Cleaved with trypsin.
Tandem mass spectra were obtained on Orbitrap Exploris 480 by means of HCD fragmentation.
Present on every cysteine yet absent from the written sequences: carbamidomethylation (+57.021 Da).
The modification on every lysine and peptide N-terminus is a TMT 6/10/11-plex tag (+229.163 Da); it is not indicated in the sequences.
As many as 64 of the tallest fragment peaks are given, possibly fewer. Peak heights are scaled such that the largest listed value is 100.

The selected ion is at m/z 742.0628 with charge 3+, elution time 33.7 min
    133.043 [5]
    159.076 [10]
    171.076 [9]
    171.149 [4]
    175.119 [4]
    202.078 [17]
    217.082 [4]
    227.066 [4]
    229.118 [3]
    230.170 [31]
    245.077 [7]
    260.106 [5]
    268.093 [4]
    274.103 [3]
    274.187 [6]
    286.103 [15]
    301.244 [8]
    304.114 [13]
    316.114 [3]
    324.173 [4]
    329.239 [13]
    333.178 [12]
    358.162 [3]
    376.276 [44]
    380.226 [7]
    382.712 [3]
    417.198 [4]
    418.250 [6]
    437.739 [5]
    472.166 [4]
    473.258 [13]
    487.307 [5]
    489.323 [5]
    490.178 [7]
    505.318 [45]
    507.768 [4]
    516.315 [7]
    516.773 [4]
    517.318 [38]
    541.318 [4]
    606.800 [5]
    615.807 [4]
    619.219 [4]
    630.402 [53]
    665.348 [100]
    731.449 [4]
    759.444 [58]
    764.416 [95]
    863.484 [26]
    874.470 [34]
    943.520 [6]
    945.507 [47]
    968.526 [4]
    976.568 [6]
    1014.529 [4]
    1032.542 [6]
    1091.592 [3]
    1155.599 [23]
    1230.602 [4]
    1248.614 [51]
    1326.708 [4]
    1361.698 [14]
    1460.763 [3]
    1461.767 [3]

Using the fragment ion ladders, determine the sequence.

Precursor m/z 742.0628 at 3+ works out to 2223.167 Da neutral mass.

y ions: C-terminus first, starting mass water plus a proton (19.018):
y1 376.276: +357.258 = K(+229.16)
y2 505.318: +129.042 = E
y3 665.348: +160.030 = C(+57.02)
y4 764.416: +99.068 = V
y5 863.484: +99.068 = V
y6 976.568: +113.084 = L/I
y7 1091.592: +115.024 = D
What is left from the last y ion to MH+: 1132.58 = a gap that this step does not resolve

From a start of one proton (1.007), the b ions read from the N-terminal end:
b2 418.250: +417.243 = tentatively G + M, or S + T, after taking off the terminal +229.16, order unknown
b3 517.318: +99.068 = V
b4 630.402: +113.084 = L/I
b5 759.444: +129.042 = E
b6 874.470: +115.026 = possibly D
b7 945.507: +71.037 = A
b8 1032.542: +87.035 = S
b10 1248.614: +216.072 = tentatively D + T, or E + S, order unknown
b11 1361.698: +113.084 = L/I
b12 1460.763: +99.065 = V

Between the cleavages of b 1032.542 and y 1091.592, by the precursor mass: 101.05 = T

These steps get as far as [417.243 Da]VLE[115.026 Da]ASTDLVVCEK, leaving the gaps open. L stands for leucine or isoleucine, which have the same mass.

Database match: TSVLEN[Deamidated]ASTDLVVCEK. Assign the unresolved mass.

417.243: [TMT6plex]-TS, 417.243 by calculation
115.026: N[Deamidated], 115.027 by calculation
The whole peptide comes to 2223.171 Da, against 2223.167 measured.

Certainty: secure
Assignments: 665.348 (y3), 764.416 (y4), 759.444 (b5), 630.402 (b4), 1248.614 (b10), 945.507 (b7), 505.318 (y2), 376.276 (y1), 517.318 (b3), 874.470 (b6), 230.170 (tag ion), 863.484 (y5), 286.103 (int STD-H2O), 1361.698 (b11), 304.114 (int STD), 333.178 (y3²⁺), 159.076 (int AS), 245.077 (int EN[Deamidated]), 418.250 (b2), 1032.542 (b8), 976.568 (y6), 260.106 (int VC), 487.307 (y2-H2O), 133.043 (immonium C(cam)), 489.323 (a3), 1014.529 (b8-H2O), 417.198 (int STDL), 324.173 (y3-H2O²⁺), 1230.602 (b10-H2O), 217.082 (int TD), 227.066 (int EN[Deamidated]-H2O), 731.449 (a5), 358.162 (int LEN[Deamidated]), 382.712 (y4²⁺), 1461.767 (b12 13C), 1091.592 (y7), 1460.763 (b12), 316.114 (int EN[Deamidated]A), 274.103 (int N[Deamidated]AS), 229.118 (int DL)